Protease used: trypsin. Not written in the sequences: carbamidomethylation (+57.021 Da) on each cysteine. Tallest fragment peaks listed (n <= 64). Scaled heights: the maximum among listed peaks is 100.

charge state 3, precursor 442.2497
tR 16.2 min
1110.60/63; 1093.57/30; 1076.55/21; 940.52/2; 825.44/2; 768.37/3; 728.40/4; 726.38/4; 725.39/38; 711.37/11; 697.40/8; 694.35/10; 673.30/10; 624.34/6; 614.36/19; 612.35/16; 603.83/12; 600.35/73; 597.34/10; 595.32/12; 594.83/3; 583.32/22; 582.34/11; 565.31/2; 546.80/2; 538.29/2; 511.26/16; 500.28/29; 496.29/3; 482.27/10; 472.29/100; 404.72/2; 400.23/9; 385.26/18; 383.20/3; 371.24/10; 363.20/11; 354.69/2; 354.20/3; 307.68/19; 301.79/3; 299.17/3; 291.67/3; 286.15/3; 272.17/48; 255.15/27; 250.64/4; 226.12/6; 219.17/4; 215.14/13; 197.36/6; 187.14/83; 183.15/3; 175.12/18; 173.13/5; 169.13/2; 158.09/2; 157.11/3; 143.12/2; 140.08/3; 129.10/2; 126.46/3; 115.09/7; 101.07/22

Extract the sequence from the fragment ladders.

The 3+ precursor ion, m/z 442.2497, has neutral mass 1323.727 Da.

The y series goes from the C-terminus, and its starting value is water plus a proton (19.018):
y1 175.12: +156.10 = R
y2 272.17: +97.05 = P
y3 385.26: +113.09 = L/I
y4 472.29: +87.03 = S
y5 600.35: +128.06 = Q
y6 728.40: +128.05 = Q
y ion 1110.60: +382.20 = an unread stretch
Last y ion to whole peptide (MH+): 214.13 = a gap, perhaps L/I + T

b ladder, starting at 1.007 for a proton, read from the N-terminus:
b2 215.14: +214.13 = a gap, perhaps L/I + T
b3 371.24: +156.10 = R
b4 500.28: +129.04 = E
b5 597.34: +97.06 = P
b6 725.39: +128.05 = Q

Together the steps give (214.13 Da)REPQQSLPR, with each open stretch written as its mass. L = Leu or Ile.

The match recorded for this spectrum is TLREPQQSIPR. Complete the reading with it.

TL accounts for the 214.13 gap (calc. 214.132).
The peptide's calculated mass is 1323.726 Da.

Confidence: firm
Fragment matches:
101.07,imm Q
157.11,y1-H2O+
158.09,y1-NH3+
175.12,y1+
187.14,a2+
215.14,b2+
226.12,internal PQ
250.64,b4++
255.15,y2-NH3+
272.17,y2+
286.15,internal RE
291.67,y5-H2O++
299.17,b5++
354.20,b6-H2O++
354.69,b6-NH3++
363.20,b6++
371.24,b3+
383.20,internal REP
385.26,y3+
404.72,y7-NH3++
472.29,y4+
496.29,internal LREP
500.28,b4+
511.26,internal REPQ
546.80,y9-H2O++
582.34,y5-H2O+
583.32,y5-NH3+
597.34,b5+
600.35,y5+
603.83,y10-NH3++
612.35,y10++
697.40,a6+
711.37,y6-NH3+
725.39,b6+
728.40,y6+
1093.57,y9-NH3+
1110.60,y9+